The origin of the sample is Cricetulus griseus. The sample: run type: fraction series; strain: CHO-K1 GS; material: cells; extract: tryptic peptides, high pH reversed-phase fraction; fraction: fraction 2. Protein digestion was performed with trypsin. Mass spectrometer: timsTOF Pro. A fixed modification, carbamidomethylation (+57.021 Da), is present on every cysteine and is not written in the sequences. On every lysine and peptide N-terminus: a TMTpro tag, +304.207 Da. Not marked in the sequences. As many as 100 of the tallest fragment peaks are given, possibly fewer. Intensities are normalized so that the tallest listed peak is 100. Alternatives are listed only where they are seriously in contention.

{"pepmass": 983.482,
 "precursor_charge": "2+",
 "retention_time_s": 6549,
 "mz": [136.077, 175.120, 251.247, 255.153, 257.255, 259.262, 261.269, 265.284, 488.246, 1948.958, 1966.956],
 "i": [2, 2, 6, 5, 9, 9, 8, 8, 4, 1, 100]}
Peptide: SCTYTYLLGDPESR
Assignment confidence: low
Neutral mass: 1964.949 Da
Fragment annotation: 175.120 (y1 +R), 488.246 (y4 +PES), 136.077 (immonium Y)